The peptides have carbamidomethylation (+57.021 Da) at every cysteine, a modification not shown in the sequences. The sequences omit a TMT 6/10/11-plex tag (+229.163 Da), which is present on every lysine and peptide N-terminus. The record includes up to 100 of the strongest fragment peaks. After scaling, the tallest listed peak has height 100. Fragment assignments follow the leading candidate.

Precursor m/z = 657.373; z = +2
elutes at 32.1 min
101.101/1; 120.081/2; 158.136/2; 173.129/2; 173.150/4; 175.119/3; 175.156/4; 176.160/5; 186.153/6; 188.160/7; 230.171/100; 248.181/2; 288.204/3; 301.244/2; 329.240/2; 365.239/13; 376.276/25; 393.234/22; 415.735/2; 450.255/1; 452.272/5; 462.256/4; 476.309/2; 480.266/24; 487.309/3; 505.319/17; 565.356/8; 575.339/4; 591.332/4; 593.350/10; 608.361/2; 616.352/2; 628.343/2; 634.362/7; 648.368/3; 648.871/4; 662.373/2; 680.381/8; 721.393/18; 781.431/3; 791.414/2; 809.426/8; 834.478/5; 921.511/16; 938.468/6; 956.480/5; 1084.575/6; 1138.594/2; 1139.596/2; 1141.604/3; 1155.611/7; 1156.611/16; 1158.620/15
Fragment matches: 376.276 y1 | 505.319 y2 | 634.362 y3 | 721.393 y4 | 834.478 y5 | 921.511 y6 | 393.234 b1 | 480.266 b2 | 593.350 b3 | 680.381 b4 | 809.426 b5 | 938.468 b6 | 487.309 y2-H2O | 616.352 y3-H2O | 462.256 b2-H2O | 575.339 b3-H2O | 662.373 b4-H2O | 791.414 b5-H2O | 365.239 a1 | 452.272 a2 | 565.356 a3 | 781.431 a5 | 648.368 p-H2O²⁺ | 230.171 whole tag
Proposed peptide: YSISEEK
Confidence in the match: firm
Modified residues: only the fixed ones; Elemental formula: C53[13C]8H98N10[15N]2O19; Calculated monoisotopic mass: 1312.7280 Da; Intensity explained: 73%; Bonds covered: 6 of 6; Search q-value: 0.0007; From protein: Calcium uptake protein 3, mitochondrial (Micu3, Q9CTY5); Location: 406-412; Species: Mus musculus; Observed mass: 1312.731 Da

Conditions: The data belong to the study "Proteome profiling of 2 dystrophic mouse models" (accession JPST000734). The sample is from Mus musculus. Recorded for this sample: strain: C57BL/6 background; material: tibialis anterior muscle; health: mixed: healthy and Duchenne muscular dystrophy models; time: 16 weeks of age; multiplexed genotypes: wild type, mdx, mdx52 (3 mice each); fraction: IEF fraction 57. Peptides were generated by digestion with trypsin. The peptide ions were fragmented by HCD; the mass spectrometer was Q Exactive.